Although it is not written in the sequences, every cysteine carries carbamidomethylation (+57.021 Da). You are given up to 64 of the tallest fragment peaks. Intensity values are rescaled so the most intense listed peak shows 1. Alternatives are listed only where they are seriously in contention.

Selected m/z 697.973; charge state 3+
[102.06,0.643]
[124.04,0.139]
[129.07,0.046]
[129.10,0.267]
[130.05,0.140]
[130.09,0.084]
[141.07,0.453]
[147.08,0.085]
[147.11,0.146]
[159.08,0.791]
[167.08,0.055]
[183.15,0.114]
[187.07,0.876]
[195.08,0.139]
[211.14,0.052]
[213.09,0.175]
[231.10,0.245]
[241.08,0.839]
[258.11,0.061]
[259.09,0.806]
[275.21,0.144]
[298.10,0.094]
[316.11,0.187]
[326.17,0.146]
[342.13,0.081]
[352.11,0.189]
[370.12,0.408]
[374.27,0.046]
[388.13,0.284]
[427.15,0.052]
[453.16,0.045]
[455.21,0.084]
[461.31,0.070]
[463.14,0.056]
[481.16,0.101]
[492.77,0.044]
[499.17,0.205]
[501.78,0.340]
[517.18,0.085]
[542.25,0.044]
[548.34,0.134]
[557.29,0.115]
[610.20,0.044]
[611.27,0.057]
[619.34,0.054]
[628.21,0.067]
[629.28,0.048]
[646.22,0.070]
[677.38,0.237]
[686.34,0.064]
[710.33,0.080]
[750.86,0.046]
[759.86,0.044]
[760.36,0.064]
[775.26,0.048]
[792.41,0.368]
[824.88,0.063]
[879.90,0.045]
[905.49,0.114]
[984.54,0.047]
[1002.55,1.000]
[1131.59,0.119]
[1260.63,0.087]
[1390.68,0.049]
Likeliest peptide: GEEEEEEEEPLDESSVKK
P(correct): 99%
PTMs: none
Bonds covered: 14 of 17
Protein match: Beta-catenin-like protein 1 (CTNNBL1, Q8WYA6)
Position in protein: 67-84
Taxon: Homo sapiens
Measured neutral mass: 2090.897 Da
Residues the ladder does not order: G1-E2
Fragment assignments: 102.06 [immonium E], 129.10 [y1-H2O], 130.09 [y1-NH3], 147.11 [y1], 159.08 [a2], 183.15 [int. PL-CO], 187.07 [b2], 211.14 [int. PL], 231.10 [int. EE-CO], 241.08 [int. EE-H2O], 259.09 [int. EE], 275.21 [y2], 298.10 [b3-H2O], 316.11 [b3], 326.17 [int. PLD], 370.12 [int. EEE-H2O], 374.27 [y3], 388.13 [int. EEE], 427.15 [b4-H2O], 455.21 [int. EPLD], 461.31 [y4], 492.77 [y9-H2O++], 501.78 [y9++], 517.18 [int. EEEE], 542.25 [int. PLDES], 548.34 [y5], 557.29 [y10-H2O++], 629.28 [int. PLDESS], 677.38 [y6], 686.34 [y12-H2O++], 750.86 [y13-H2O++], 759.86 [y13++], 760.36 [y13++ isotope], 792.41 [y7], 879.90 [y15-H2O++], 905.49 [y8], 984.54 [y9-H2O], 1002.55 [y9], 1131.59 [y10], 1260.63 [y11]

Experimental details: The sample originates from Homo sapiens. Experimental condition: material: T lymphocyte nuclei; extract: TiO2 phosphopeptide enrichment; silac mix: resting vs IL-2 stimulated 5 min. MS/MS fragmentation: HCD.